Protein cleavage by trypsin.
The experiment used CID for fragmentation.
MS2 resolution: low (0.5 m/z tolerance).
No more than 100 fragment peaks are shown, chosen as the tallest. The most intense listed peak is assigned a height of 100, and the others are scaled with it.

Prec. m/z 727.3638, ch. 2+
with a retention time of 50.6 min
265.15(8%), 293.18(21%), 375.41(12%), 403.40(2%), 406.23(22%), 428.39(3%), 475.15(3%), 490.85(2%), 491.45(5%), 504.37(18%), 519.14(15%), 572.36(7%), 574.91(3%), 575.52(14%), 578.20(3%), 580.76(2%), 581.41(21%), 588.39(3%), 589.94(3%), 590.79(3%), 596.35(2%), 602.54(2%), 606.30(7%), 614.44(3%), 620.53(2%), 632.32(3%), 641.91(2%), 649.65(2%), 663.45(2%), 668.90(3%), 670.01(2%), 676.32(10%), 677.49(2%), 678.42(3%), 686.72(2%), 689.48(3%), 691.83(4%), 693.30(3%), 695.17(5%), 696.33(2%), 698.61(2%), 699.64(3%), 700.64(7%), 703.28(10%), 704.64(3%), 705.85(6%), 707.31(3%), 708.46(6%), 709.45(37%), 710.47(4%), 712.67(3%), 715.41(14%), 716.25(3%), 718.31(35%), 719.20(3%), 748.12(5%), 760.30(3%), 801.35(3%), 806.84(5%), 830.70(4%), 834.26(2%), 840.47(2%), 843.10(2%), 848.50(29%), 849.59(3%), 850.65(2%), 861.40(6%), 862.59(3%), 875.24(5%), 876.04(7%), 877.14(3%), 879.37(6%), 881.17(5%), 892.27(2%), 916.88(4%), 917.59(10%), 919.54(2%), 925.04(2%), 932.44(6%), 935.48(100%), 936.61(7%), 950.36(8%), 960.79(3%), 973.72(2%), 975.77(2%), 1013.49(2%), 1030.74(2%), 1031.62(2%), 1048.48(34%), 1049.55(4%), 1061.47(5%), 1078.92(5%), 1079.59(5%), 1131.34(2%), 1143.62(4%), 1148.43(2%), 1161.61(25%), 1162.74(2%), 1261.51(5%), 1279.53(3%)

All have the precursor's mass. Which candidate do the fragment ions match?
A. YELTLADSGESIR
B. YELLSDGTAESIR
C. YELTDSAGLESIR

Candidate B: YELLSDGTAESIR. Matched b and y fragment ions: 14 for A, 17 for B and 11 for C.

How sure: confident
Interpreted peaks:
265.15 → a(2)
293.18 → b(2)
375.41 → y(3)
406.23 → b(3)
504.37 → y(4)
519.14 → b(4)
575.52 → y(5)
581.41 → y(11)²⁺
588.39 → b(5)-H2O
606.30 → b(5)
676.32 → y(6)
677.49 → y(6)+i
703.28 → b(6)-H2O
715.41 → y(7)-H2O
716.25 → y(7)-H2O+i
718.31 → precursor-H2O²⁺
760.30 → b(7)-H2O
848.50 → y(8)
849.59 → y(8)+i
861.40 → b(8)-H2O
862.59 → b(8)-H2O+i
879.37 → b(8)
917.59 → y(9)-H2O
932.44 → b(9)-H2O
935.48 → y(9)
936.61 → y(9)+i
950.36 → b(9)
1048.48 → y(10)
1049.55 → y(10)+i
1061.47 → b(10)-H2O
1079.59 → b(10)
1143.62 → y(11)-H2O
1148.43 → b(11)-H2O
1161.61 → y(11)
1162.74 → y(11)+i
1261.51 → b(12)-H2O
1279.53 → b(12)